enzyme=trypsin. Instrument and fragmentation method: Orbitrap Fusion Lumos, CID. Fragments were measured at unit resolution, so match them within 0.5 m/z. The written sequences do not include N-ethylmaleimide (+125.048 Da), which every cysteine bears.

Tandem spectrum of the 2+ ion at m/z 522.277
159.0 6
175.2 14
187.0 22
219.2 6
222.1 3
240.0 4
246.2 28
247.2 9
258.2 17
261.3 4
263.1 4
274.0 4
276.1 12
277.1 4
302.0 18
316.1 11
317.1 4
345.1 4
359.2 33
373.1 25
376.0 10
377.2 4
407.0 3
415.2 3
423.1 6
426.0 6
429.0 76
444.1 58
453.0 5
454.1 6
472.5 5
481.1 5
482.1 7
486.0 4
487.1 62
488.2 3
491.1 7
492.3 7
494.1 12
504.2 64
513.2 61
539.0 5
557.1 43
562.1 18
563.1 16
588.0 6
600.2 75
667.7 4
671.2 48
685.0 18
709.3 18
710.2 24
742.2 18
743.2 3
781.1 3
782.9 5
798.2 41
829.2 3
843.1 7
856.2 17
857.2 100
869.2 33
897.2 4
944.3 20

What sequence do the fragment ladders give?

The precursor sits at m/z 522.277 with charge 2+, so the neutral mass is 1042.539 Da.

Starting from water plus a proton (19.018), the y series reads from the C-terminus:
y1 175.2: +156.2 = R
y2 246.2: +71.0 = A
y3 359.2: +113.0 = L/I
y4 487.1: +127.9 = K/Q
y5 600.2: +113.1 = L/I
y6 671.2: +71.0 = A
y7 742.2: +71.0 = A
y8 857.2: +115.0 = D
Last y -> MH+ (whole peptide): 186.3 = a gap, perhaps W, or A + D, or E + G, or S + V

b-ion ladder, read starting at the N-terminus, from a single proton (1.007):
b(n) 187.0: +186.0 = a gap, perhaps W, or A + D, or E + G, or S + V
b(n) 302.0: +115.0 = D
b(n) 373.1: +71.1 = A
b(n) 444.1: +71.0 = A
b(n) 557.1: +113.0 = L/I
b(n) 685.0: +127.9 = K/Q
b(n) 798.2: +113.2 = L/I
b(n) 869.2: +71.0 = A
The gap from the last b ion to the whole peptide (MH+, less water) is 156.3, which corresponds to R

Together the steps give <186.0>DAAL(K/Q)LAR, with each open stretch written as its mass. Each L may be isoleucine.

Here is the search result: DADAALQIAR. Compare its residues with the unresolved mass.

186.0 Da is DA, whose residues add up to 186.064.
Peptide mass: 1042.541 Da (calculated).

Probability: 99%
Interpreted peaks: 159.0 -> a_2, 175.2 -> y_1, 187.0 -> b_2, 246.2 -> y_2, 274.0 -> a_3, 302.0 -> b_3, 345.1 -> a_4, 359.2 -> y_3, 373.1 -> b_4, 426.0 -> b_5-H2O, 429.0 -> y_8²⁺, 444.1 -> b_5, 487.1 -> y_4, 488.2 -> y_4+i, 513.2 -> precursor-H2O²⁺, 539.0 -> b_6-H2O, 557.1 -> b_6, 600.2 -> y_5, 671.2 -> y_6, 685.0 -> b_7, 742.2 -> y_7, 743.2 -> y_7+i, 781.1 -> b_8-NH3, 798.2 -> b_8, 857.2 -> y_8, 869.2 -> b_9